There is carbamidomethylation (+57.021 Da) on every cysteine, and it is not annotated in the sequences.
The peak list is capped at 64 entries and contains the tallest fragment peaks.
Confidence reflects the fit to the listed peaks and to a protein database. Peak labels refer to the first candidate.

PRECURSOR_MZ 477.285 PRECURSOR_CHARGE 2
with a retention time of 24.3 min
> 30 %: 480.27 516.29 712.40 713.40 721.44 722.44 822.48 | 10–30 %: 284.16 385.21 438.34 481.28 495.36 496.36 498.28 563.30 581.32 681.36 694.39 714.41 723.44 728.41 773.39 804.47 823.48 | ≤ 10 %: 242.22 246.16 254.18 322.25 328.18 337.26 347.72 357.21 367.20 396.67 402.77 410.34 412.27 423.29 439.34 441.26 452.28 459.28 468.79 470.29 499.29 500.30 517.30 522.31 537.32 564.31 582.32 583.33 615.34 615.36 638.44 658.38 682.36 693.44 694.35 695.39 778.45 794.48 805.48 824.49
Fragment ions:
459.28 → y4
516.29 → y5
615.36 → y6
712.40 → y7
242.22 → b2
438.34 → b4
495.36 → b5
721.44 → b7
822.48 → b8
441.26 → y4-H2O
498.28 → y5-H2O
694.39 → y7-H2O
322.25 → b3-NH3
804.47 → b8-H2O
410.34 → a4
693.44 → a7
794.48 → a8
496.36 → b5 iso1
499.29 → y5-H2O iso1
517.30 → y5 iso1
695.39 → y7-H2O iso1
713.40 → y7 iso1
722.44 → b7 iso1
823.48 → b8 iso1
Suggested sequence: KIPVGPETL
Confidence: very high
Elemental formula: C44H76N10O13; Explained intensity: 60%; Backbone bonds with an ion: 6 of 8; Taxon: Homo sapiens; Peptide ends: one end was not made by the enzyme; Order taken from the database: K1-I2, P6-E7

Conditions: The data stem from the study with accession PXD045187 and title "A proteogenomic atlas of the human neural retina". The sample was prepared from Homo sapiens. The sample: material: neural retina; clinical group: healthy (no visual impairment). Digestion protease: chymotrypsin. The peptides were measured on timsTOF Pro 2. Low-resolution MS/MS; allow 0.5 m/z on fragment masses.